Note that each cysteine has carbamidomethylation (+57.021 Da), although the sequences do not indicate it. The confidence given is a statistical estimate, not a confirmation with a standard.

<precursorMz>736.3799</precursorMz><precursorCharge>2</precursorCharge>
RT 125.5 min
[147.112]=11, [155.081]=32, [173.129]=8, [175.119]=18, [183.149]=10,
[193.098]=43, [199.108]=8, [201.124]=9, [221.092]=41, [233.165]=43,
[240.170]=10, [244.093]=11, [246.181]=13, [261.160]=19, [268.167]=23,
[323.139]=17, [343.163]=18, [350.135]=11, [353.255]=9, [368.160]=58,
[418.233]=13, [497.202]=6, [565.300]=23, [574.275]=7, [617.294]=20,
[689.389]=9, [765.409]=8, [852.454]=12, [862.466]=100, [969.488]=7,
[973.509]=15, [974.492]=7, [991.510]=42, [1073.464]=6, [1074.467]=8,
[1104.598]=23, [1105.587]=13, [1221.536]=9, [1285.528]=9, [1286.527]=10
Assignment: GYFIQ[+0.9840]PTVFGDVK
Chance of being right: 0.99
Competing matches: none
Chemical formula: C71H102N14O20
Theoretical neutral mass: 1470.7395 Da
Error: +3.9 ppm
Matched intensity: 66%
Taxon: Rattus norvegicus
Precursor neutral mass: 1470.745 Da
Residues whose order the peaks leave open: G1-Y2, T7-V8, G10-D11
Labelled peaks:
147.112,y1
173.129,int. TV-CO
193.098,a2
199.108,int. PT
201.124,int. TV
221.092,b2
233.165,int. FI-CO
246.181,y2
261.160,int. FI
368.160,b3
418.233,y4
565.300,y5
617.294,int. PTVFGD
765.409,y7
862.466,y8
973.509,y9-H2O
974.492,y9-NH3
991.510,y9
1104.598,y10

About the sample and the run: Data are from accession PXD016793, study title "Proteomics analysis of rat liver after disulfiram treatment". Sample species: Rattus norvegicus. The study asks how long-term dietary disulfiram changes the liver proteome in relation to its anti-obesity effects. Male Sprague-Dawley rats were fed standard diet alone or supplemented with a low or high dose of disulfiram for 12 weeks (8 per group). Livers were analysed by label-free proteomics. Experimental condition: strain: Sprague-Dawley; material: liver; treatment: none (standard diet alone); dose: 0 mg/kg body weight; medium: standard diet; time: 12 weeks. Digestion enzyme: trypsin. Instrument and fragmentation method: Q Exactive, HCD.